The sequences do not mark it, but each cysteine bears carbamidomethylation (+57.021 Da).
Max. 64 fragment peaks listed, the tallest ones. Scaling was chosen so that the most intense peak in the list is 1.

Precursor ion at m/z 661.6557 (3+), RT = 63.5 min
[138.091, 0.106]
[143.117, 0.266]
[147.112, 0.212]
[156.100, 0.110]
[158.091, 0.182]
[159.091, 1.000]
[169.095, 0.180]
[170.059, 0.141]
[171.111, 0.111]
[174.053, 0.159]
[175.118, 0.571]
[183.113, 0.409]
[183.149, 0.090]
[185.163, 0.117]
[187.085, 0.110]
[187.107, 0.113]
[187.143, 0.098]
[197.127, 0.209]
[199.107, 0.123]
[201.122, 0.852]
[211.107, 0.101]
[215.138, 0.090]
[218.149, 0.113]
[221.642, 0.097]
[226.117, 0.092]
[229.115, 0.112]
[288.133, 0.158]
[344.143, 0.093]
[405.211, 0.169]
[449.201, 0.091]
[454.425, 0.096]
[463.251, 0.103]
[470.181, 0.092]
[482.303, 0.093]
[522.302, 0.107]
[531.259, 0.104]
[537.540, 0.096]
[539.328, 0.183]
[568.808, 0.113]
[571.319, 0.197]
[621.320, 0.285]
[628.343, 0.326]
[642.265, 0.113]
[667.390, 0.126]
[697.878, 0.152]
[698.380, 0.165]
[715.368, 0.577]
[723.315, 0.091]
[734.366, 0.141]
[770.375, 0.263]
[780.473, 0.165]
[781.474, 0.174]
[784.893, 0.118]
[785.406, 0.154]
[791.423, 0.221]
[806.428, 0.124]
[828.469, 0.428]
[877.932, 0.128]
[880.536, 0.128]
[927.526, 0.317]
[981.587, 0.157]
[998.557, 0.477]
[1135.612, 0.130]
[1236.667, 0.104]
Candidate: EVWTACTHAVLSGPALDR
Probability: 90%
Molecular formula: C86H135N25O27S
Mass error: -11.4 ppm
Explained intensity: 53%
Bonds covered: 12 of 17
Taxon: Nitrospira moscoviensis
Fragment matches: 143.117 internal-AV-CO, 158.091 y1-NH3, 159.091 Imm-W, 169.095 internal-PA, 171.111 internal-AV, 175.118 y1, 201.122 a2, 211.107 b2-H2O, 226.117 internal-GPA, 229.115 b2, 288.133 internal-WT, 470.181 internal-ACTH, 571.319 y5, 628.343 y6, 715.368 y7, 734.366 y14(2+), 784.893 y15(2+), 828.469 y8, 877.932 y16(2+), 927.526 y9, 998.557 y10, 1135.612 y11, 1236.667 y12

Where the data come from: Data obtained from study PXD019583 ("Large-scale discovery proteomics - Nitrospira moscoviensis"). Source species: Nitrospira moscoviensis. Recorded for this sample: run type: fraction series; strain: M-1; genome: NZ_CP011801.1; material: cells; medium: NOB mineral salts medium with nitrite; setting: membrane bioreactor, steady state; extract: soluble protein fraction, high pH reversed-phase fractionated; fraction: high pH fraction 6. Peptides were produced with trypsin as the protease. Run on Q Exactive.